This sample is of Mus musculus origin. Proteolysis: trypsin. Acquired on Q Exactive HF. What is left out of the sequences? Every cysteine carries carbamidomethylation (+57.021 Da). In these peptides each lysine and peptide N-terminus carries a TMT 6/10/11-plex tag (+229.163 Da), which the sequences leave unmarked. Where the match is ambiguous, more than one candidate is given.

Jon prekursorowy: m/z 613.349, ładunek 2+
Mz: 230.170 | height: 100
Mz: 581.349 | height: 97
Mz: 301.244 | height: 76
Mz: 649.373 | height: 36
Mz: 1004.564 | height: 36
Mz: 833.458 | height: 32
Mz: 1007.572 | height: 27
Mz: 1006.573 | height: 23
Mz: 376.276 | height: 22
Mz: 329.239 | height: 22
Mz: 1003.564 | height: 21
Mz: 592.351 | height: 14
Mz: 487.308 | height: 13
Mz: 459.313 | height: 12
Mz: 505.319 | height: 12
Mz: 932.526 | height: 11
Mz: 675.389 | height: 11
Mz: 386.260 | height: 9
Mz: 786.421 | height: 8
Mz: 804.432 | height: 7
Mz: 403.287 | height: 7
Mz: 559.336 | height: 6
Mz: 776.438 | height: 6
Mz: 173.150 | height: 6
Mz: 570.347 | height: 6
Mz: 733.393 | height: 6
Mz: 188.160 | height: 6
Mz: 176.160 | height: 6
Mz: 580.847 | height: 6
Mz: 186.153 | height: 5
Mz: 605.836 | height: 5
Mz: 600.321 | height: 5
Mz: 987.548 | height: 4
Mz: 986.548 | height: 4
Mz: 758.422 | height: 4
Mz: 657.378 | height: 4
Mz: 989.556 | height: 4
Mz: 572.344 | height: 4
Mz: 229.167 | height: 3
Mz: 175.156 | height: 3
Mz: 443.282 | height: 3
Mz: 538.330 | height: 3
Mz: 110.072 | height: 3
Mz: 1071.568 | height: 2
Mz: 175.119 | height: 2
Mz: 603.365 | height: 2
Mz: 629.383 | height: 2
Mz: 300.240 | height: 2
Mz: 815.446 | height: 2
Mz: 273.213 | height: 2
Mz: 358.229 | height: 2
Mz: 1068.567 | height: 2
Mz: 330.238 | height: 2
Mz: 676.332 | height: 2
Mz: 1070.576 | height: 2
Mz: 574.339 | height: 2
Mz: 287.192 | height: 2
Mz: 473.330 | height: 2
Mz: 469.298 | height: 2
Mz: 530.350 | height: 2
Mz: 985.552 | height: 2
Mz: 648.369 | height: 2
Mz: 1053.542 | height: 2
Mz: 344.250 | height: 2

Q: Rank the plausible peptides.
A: VGTM[Oxidation]SEK (high)

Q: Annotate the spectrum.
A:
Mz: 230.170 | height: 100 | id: intact tag
Mz: 581.349 | height: 97 | id: precursor-64^2+
Mz: 301.244 | height: 76 | id: a1
Mz: 649.373 | height: 36 | id: unknown
Mz: 1004.564 | height: 36 | id: unknown
Mz: 833.458 | height: 32 | id: y6-64
Mz: 1007.572 | height: 27 | id: unknown
Mz: 1006.573 | height: 23 | id: unknown
Mz: 376.276 | height: 22 | id: y1
Mz: 329.239 | height: 22 | id: b1
Mz: 1003.564 | height: 21 | id: unknown
Mz: 592.351 | height: 14 | id: y3
Mz: 487.308 | height: 13 | id: b3
Mz: 459.313 | height: 12 | id: a3
Mz: 505.319 | height: 12 | id: y2
Mz: 932.526 | height: 11 | id: unknown
Mz: 675.389 | height: 11 | id: y4-64
Mz: 386.260 | height: 9 | id: b2
Mz: 786.421 | height: 8 | id: b6-64
Mz: 804.432 | height: 7 | id: unknown
Mz: 403.287 | height: 7 | id: unknown
Mz: 559.336 | height: 6 | id: unknown
Mz: 776.438 | height: 6 | id: y5-64
Mz: 173.150 | height: 6 | id: unknown
Mz: 570.347 | height: 6 | id: b4-64
Mz: 733.393 | height: 6 | id: unknown
Mz: 188.160 | height: 6 | id: unknown
Mz: 176.160 | height: 6 | id: unknown
Mz: 580.847 | height: 6 | id: unknown
Mz: 186.153 | height: 5 | id: unknown
Mz: 605.836 | height: 5 | id: unknown
Mz: 600.321 | height: 5 | id: unknown
Mz: 987.548 | height: 4 | id: unknown
Mz: 986.548 | height: 4 | id: unknown
Mz: 758.422 | height: 4 | id: unknown
Mz: 657.378 | height: 4 | id: b5-64
Mz: 989.556 | height: 4 | id: unknown
Mz: 572.344 | height: 4 | id: unknown
Mz: 229.167 | height: 3 | id: unknown
Mz: 175.156 | height: 3 | id: unknown
Mz: 443.282 | height: 3 | id: unknown
Mz: 538.330 | height: 3 | id: unknown
Mz: 110.072 | height: 3 | id: unknown
Mz: 1071.568 | height: 2 | id: unknown
Mz: 175.119 | height: 2 | id: unknown
Mz: 603.365 | height: 2 | id: unknown
Mz: 629.383 | height: 2 | id: unknown
Mz: 300.240 | height: 2 | id: unknown
Mz: 815.446 | height: 2 | id: unknown
Mz: 273.213 | height: 2 | id: unknown
Mz: 358.229 | height: 2 | id: unknown
Mz: 1068.567 | height: 2 | id: unknown
Mz: 330.238 | height: 2 | id: unknown
Mz: 676.332 | height: 2 | id: unknown
Mz: 1070.576 | height: 2 | id: unknown
Mz: 574.339 | height: 2 | id: y3-18
Mz: 287.192 | height: 2 | id: unknown
Mz: 473.330 | height: 2 | id: unknown
Mz: 469.298 | height: 2 | id: b3-18
Mz: 530.350 | height: 2 | id: unknown
Mz: 985.552 | height: 2 | id: unknown
Mz: 648.369 | height: 2 | id: unknown
Mz: 1053.542 | height: 2 | id: unknown
Mz: 344.250 | height: 2 | id: unknown